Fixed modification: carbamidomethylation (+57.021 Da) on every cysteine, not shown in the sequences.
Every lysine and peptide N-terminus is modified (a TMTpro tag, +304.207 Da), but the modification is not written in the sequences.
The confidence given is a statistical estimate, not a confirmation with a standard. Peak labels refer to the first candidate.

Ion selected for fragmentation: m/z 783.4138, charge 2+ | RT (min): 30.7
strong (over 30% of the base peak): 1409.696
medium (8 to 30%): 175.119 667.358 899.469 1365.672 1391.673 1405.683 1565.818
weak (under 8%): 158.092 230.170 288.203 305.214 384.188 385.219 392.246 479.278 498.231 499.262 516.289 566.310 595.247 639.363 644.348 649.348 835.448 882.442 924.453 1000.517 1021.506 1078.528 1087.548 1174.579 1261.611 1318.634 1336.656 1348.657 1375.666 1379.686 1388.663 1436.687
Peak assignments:
175.119	y1 +R
288.203	y2 +L
516.289	y4 +NN
644.348	y5 +Q
899.469	y8 +PAS
1000.517	y9 +T
1087.548	y10 +S
1174.579	y11 +S
392.246	b1 +S
479.278	b2 +S
566.310	b3 +S
667.358	b4 +T
835.448	b6 +PA
158.092	y1-NH3
385.219	y3-NH3
499.262	y4-NH3
882.442	y8-NH3
649.348	b4-H2O
639.363	a4
1565.818	prec
384.188	int PASQ
498.231	int PASQN
305.214	cleaved tag
Ranked matches:
* SSSTPASQNNLR (0.99)
Molecular formula: C57[13C]7H109N19[15N]2O24
Theoretical neutral mass: 1564.8130 Da
Precursor error: +0.0 ppm
Intensity explained: 36%
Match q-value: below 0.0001
From protein: ADP-ribosylation factor-like protein 2-binding protein (Arl2bp, Q9D385)
Position in protein: 151-162
Organism: Mus musculus
Observed mass: 1564.813 Da

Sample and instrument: The biological source of the sample is Mus musculus. Sample details: material: chondrocytes; extract: total protein (unenriched); fraction: 06. The proteins had been digested by trypsin. MS/MS acquired on Orbitrap Fusion Lumos.